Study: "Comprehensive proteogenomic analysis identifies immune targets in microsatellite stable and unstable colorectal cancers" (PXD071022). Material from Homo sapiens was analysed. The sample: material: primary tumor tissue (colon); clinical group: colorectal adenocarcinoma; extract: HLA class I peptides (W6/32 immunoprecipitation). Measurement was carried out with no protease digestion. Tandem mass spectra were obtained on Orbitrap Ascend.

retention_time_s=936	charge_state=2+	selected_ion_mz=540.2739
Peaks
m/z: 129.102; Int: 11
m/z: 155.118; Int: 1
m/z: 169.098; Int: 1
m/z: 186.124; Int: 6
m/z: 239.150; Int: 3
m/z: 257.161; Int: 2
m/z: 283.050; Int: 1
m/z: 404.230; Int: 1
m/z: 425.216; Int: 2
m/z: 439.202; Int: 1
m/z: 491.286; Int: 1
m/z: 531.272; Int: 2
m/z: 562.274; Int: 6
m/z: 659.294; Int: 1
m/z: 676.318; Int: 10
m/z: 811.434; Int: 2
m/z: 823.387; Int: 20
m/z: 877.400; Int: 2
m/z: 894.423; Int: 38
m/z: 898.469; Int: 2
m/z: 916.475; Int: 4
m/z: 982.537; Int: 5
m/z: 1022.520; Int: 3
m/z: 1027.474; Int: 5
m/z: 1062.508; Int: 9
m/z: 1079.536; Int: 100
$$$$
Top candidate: GKAFNHRSY - high
Molecular formula: C48H70N16O13; Monoisotopic mass: 1078.5308 Da; Error: +2.2 ppm; Share of listed intensity explained: 84%; Bonds covered: 8 of 8; Precursor neutral mass: 1078.533 Da
Peak annotations: 169.098 -> b_2-NH3, 186.124 -> b_2, 239.150 -> b_3-H2O, 257.161 -> b_3, 404.230 -> b_4, 425.216 -> y_3, 439.202 -> y_7-NH3²⁺, 531.272 -> prec-H2O²⁺, 562.274 -> y_4, 659.294 -> y_5-NH3, 676.318 -> y_5, 811.434 -> b_7, 823.387 -> y_6, 877.400 -> y_7-NH3, 894.423 -> y_7, 898.469 -> b_8, 1022.520 -> y_8, 1079.536 -> prec